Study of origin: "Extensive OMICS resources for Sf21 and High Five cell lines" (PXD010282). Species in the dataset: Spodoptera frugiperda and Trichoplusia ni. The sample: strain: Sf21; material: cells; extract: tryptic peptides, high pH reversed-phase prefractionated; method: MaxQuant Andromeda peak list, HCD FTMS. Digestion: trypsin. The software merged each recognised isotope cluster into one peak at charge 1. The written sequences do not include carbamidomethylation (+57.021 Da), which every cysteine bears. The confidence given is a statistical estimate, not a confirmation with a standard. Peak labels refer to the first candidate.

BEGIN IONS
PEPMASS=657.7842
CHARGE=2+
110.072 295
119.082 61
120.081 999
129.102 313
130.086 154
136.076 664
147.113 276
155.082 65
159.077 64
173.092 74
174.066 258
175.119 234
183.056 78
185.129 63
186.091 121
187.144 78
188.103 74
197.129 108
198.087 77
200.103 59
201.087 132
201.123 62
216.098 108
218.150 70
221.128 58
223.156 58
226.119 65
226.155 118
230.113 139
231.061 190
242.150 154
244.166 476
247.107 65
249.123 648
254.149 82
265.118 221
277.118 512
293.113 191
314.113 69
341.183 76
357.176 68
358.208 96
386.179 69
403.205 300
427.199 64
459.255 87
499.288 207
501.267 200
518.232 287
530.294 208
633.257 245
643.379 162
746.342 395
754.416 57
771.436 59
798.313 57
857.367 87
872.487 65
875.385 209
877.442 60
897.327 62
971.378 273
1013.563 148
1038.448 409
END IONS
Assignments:
y1 175.119
y3 403.205
y4 518.232
y5 633.257
y6 746.342
y7 875.385
y8 1038.448
b2 277.118
y3-NH3 386.179
y7-H2O 857.367
a2 249.123
internal-DD 231.061
internal-EY-CO 265.118
internal-EY 293.113
imm. F 120.081
imm. Y 136.076
Proposed peptides:
#1 FEYELDDNNR (prob. 99%)
Elemental formula: C56H79N15O22
Monoisotopic mass: 1313.5524 Da
Precursor error: +1.1 ppm
Observed mass: 1313.554 Da